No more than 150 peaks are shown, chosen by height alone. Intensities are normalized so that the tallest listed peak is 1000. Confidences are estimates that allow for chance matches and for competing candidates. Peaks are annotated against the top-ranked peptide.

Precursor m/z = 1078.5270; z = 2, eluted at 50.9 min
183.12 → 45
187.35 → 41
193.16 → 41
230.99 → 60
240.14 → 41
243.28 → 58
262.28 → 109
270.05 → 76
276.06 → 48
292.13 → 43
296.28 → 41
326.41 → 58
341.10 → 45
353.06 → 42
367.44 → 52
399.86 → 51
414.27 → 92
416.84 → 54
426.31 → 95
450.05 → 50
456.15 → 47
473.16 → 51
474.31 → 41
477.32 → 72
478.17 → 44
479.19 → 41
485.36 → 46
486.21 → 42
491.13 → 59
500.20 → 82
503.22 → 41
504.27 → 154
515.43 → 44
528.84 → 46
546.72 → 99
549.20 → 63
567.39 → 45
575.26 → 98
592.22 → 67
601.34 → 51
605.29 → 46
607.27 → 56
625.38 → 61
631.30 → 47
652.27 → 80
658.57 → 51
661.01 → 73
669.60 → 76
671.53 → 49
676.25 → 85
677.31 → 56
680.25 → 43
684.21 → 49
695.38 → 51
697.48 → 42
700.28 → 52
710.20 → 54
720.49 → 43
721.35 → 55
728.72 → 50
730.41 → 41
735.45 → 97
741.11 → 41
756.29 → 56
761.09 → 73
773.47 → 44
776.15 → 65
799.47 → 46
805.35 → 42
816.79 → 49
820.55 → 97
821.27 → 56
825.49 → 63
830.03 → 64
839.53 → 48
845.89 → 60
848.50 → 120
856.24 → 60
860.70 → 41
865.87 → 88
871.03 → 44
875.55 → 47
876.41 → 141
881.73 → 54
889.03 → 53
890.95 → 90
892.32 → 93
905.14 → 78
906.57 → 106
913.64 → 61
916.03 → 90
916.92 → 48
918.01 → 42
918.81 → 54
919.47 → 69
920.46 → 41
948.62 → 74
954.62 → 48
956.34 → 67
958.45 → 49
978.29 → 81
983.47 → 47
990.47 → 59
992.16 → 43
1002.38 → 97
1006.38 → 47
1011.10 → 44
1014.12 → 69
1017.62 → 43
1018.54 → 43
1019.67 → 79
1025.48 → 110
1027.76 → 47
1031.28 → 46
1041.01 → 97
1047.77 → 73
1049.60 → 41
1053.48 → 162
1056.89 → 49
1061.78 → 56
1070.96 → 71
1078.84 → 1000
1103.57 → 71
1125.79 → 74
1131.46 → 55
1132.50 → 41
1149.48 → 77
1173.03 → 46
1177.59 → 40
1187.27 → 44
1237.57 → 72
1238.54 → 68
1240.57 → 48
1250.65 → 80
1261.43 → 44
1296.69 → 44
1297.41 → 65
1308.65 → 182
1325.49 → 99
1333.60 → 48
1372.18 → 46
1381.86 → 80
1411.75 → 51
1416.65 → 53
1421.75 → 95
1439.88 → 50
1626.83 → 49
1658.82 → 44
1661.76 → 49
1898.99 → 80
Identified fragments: 276.06: y2 | 504.27: y4 | 575.26: y5 | 676.25: y6 | 805.35: y7 | 906.57: y8 | 1053.48: y9 | 1237.57: y11 | 1308.65: y12 | 1421.75: y13 | 1898.99: y17 | 607.27: b5 | 735.45: b6 | 848.50: b7 | 919.47: b8 | 990.47: b9 | 1103.57: b10 | 1250.65: b11 | 240.14: b2-H2O | 1333.60: b12-H2O | 920.46: b8 13C | 1238.54: y11 13C
Rank 1: KEGYEQIAALFTETANNEK
Reliability: 0.99
Monoisotopic mass: 2155.0433 Da
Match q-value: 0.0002
Protein: Rubrerythrin (Ccel_1869, B8I374)
Residues: 36-54
Protein's organism: Ruminiclostridium cellulolyticum
Observed mass: 2155.039 Da
Residues the ladder does not order: K1-E2, G3-E5, E18-K19

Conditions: Sample conditions: organism: Ruminiclostridium cellulolyticum + Desulfovibrio vulgaris + Methanospirillum hungatei + Methanosaeta concilii; strain: H10 + Hildenborough + JF-1 + GP6; material: cells (quad-culture cell pellet); medium: modified VM medium with 10 g/L cellulose. Proteolytic enzyme: trypsin. Which instrument and fragmentation? LTQ Orbitrap Elite and HCD. The fragment scans are low resolution (about ±0.5 m/z).